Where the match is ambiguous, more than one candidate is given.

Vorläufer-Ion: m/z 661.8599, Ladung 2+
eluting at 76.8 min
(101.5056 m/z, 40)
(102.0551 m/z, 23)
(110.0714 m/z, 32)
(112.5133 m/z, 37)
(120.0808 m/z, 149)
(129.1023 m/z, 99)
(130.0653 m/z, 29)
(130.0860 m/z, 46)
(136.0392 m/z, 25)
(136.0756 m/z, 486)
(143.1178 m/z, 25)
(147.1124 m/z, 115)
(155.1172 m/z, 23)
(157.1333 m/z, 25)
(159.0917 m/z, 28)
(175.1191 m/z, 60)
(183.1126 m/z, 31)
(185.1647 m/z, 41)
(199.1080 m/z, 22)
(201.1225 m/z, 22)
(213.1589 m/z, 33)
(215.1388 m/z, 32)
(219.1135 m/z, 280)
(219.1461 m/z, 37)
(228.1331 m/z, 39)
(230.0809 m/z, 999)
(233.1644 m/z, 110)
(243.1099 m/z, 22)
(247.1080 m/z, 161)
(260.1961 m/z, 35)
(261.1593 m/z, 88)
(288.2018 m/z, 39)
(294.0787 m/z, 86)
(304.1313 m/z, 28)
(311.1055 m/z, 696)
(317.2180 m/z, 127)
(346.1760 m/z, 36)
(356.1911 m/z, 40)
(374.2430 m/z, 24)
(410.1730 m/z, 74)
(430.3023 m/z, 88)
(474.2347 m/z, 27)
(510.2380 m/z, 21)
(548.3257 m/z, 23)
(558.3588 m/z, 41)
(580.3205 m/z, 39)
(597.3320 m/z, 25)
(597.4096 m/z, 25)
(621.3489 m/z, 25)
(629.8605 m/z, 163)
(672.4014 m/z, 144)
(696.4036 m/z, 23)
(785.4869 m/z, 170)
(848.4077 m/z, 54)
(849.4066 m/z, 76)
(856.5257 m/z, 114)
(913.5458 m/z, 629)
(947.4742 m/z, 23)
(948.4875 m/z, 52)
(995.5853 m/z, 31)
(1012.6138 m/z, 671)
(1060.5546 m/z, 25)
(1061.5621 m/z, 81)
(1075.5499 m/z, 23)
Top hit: YM[+15.9949]VGALNQLGLK
ID confidence: very high
Formula: C59H99N15O17S
Calculated monoisotopic mass: 1321.7064 Da
Precursor error: -0.9 ppm
Share of listed intensity explained: 59%
Protein match: 3-phosphoshikimate 1-carboxyvinyltransferase (AXG93_93s1370, A0A176WSA0)
Precursor neutral mass: 1321.705 Da
Residues the ladder does not order: Y1-M2
Peaks accounted for:
129.1023,y1-H2O
130.0860,y1-NH3
136.0756,imm Y
147.1124,y1
228.1331,LN internal
243.1099,NQ internal
247.1080,b2-CH4SO
260.1961,y2
304.1313,M[+15.9949]VG internal
311.1055,b2
317.2180,y3
346.1760,b3-CH4SO
356.1911,LNQ internal
410.1730,b3
430.3023,y4
474.2347,b5-CH4SO
558.3588,y5
629.8605,precursor-CH4SO 2+
672.4014,y6
785.4869,y7
856.5257,y8
913.5458,y9
995.5853,y10-NH3
1012.6138,y10

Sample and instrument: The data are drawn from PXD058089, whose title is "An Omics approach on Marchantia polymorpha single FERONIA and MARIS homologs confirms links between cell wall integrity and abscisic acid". This sample is of Marchantia polymorpha origin. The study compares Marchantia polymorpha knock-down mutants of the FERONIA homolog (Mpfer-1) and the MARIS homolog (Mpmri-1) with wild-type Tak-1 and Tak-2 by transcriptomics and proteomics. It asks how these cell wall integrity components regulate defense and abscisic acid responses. The sample: run type: fraction series; material: thallus with rhizoids; pooled conditions: Tak-1, Tak-2, Mpfer-1, Mpmri-1; extract: strong cation exchange fractionation; fraction: SCX fraction 8. Enzyme used for proteolysis: trypsin. Mass spectrometer Q Exactive Plus, fragmentation HCD.